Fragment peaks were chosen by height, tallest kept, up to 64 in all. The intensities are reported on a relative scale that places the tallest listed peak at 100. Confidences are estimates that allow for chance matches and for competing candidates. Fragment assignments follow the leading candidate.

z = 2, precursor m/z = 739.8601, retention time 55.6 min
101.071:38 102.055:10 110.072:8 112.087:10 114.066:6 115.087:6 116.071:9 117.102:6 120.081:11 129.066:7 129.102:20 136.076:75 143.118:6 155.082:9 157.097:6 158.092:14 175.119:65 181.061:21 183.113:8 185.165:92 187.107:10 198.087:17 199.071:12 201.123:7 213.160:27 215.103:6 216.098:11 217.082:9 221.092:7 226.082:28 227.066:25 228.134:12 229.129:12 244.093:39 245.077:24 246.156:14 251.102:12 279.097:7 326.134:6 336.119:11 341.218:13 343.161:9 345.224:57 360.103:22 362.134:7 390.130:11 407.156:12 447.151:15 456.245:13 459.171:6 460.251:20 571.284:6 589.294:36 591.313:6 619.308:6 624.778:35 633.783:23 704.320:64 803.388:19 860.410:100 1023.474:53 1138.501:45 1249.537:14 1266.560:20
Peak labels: 175.119 = y1, 246.156 = y2, 345.224 = y3, 460.251 = y4, 589.294 = y5, 704.320 = y6, 803.388 = y7, 860.410 = y8, 1023.474 = y9, 1138.501 = y10, 1266.560 = y11, 633.783 = y11^2, 213.160 = b2, 341.218 = b3, 456.245 = b4, 619.308 = b5, 158.092 = y1-NH3, 229.129 = y2-NH3, 571.284 = y5-H2O, 1249.537 = y11-NH3, 624.778 = y11-H2O^2, 185.165 = a2, 591.313 = a5, 129.102 = GV-CO internal, 157.097 = GV internal, 187.107 = VD-CO internal, 215.103 = VD internal, 216.098 = QD-CO internal, 217.082 = DE-CO internal, 221.092 = YG internal, 227.066 = DE-H2O internal, 228.134 = VQ internal, 244.093 = QD internal, 245.077 = DE internal, 251.102 = DY-CO internal, 279.097 = DY internal, 336.119 = DYG internal, 343.161 = VQD internal, 360.103 = DED internal, 407.156 = QDY internal, 459.171 = VDED internal, 101.071 = Imm-Q, 102.055 = Imm-E, 112.087 = Imm-R-NH3, 136.076 = Imm-Y
Assignment: LVQDYGVDEDVAR [confident]
PTMs: none
Mass error: +0.5 ppm
Explained intensity: 85%
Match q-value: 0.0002
Protein: Glycerol-3-phosphate dehydrogenase (Bm6013, A0A4E9FJV0)
Position in protein: 490-502
Species: Brugia malayi

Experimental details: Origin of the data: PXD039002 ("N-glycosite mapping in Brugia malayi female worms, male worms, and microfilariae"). Sample source (organism): Brugia malayi. Recorded for this sample: material: microfilariae; time: microfilariae; treatment: PNGase F deglycosylation in 18O water; extract: total tryptic peptides (no enrichment). Digestion was done with trypsin. Instrument used: Q Exactive. Fragmentation used: HCD.